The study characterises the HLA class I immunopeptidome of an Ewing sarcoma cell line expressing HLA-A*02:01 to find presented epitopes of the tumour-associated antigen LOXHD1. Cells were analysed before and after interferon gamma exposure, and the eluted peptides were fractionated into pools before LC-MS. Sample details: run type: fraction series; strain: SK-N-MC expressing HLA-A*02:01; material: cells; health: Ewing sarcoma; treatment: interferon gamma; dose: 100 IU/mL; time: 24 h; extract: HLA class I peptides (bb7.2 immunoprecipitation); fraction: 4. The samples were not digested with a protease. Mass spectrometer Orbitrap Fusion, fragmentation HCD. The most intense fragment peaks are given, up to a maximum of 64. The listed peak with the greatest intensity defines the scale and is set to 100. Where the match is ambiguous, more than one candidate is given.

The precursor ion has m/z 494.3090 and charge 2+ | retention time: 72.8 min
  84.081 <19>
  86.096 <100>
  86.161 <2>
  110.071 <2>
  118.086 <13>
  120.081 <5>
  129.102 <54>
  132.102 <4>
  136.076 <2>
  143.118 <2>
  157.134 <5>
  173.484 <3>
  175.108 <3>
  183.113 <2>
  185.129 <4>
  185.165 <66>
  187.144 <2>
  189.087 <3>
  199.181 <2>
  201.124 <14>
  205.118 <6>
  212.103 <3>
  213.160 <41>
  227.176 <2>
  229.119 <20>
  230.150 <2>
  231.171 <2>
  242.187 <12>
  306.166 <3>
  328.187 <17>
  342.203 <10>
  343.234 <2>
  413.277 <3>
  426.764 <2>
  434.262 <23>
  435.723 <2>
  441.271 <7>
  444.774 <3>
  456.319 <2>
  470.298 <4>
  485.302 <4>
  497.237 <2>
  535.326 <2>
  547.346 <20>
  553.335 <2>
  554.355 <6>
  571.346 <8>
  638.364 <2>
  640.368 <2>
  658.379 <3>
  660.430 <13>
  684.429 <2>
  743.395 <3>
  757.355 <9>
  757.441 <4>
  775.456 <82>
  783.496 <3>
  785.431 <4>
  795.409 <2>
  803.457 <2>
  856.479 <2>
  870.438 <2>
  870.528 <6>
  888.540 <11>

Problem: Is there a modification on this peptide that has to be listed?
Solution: No, none.

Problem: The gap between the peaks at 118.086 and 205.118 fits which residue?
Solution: The residue matching the gap of 87.032 is serine (S), residue mass 87.032.

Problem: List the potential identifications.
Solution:
  VLDLLKTSV - almost certain, 99%

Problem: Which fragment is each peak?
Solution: y1+ = 118.086 | y2+ = 205.118 | y3+ = 306.166 | y4+ = 434.262 | y5+ = 547.346 | y6+ = 660.430 | y7+ = 775.456 | y8+ = 888.540 | y8++ = 444.774 | b2+ = 213.160 | b3+ = 328.187 | b4+ = 441.271 | b5+ = 554.355 | b7+ = 783.496 | b8+ = 870.528 | y7-H2O+ = 757.441 | b8-H2O++ = 426.764 | a2+ = 185.165 | a4+ = 413.277 | precursor-H2O++ = 485.302 | int(TS) = 189.087 | int(LL-CO) = 199.181 | int(LD-CO) = 201.124 | int(LL) = 227.176 | int(LD) = 229.119 | int(KT) = 230.150 | int(LK) = 242.187 | int(LDL) = 342.203 | int(LKT) = 343.234 | int(LLKT) = 456.319 | int(DLLK) = 470.298 | imm(K-NH3) = 84.081 | imm(L/I) = 86.096

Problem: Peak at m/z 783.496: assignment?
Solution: The signal at m/z 783.496 is annotated b7+: the first 7 residues (VLDLLKT), charge 1+.

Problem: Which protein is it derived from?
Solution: Fanconi anemia group I protein (FANCI, Q9NVI1), residues 326 to 334.

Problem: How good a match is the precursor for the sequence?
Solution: A theoretical m/z of 494.3079 puts the error at +2.3 ppm.

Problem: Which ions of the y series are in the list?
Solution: y1, y2, y3, y4, y5, y6, y7 and y8.